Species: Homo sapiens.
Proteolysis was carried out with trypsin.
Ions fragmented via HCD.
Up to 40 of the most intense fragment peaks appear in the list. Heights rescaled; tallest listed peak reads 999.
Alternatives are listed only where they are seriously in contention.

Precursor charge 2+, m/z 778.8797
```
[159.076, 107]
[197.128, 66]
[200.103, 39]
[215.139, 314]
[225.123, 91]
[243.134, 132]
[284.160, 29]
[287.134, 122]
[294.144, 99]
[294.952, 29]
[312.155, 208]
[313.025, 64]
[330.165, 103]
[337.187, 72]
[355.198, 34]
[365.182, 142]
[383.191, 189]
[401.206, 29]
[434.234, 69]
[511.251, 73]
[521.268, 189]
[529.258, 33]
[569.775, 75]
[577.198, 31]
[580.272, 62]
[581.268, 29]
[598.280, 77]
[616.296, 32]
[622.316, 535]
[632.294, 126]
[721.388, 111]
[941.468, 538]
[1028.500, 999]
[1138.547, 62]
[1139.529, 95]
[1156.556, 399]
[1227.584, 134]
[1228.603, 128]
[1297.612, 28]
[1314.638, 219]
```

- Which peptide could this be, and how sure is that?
  1. Q(deam)LSAQSYGVTSSTAR, probability 99%

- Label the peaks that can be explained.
  - y4, 434.23
- y5, 521.27
- y6, 622.32
- y7, 721.39
- y9, 941.47
- y10, 1028.50
- y11, 1156.56
- y12, 1227.58
- y13, 1314.64
- b2, 243.13
- b3, 330.17
- b4, 401.21
- b5, 529.26
- b6, 616.30
- y11-H2O, 1138.55
- y11-NH3, 1139.53
- y11-H2O++, 569.78
- y13-NH3, 1297.61
- b2-H2O, 225.12
- b3-H2O, 312.16
- b4-H2O, 383.19
- b5-H2O, 511.25
- b6-H2O, 598.28
- a2, 215.14
- int. SA, 159.08
- int. AQ, 200.10
- int. SAQ, 287.13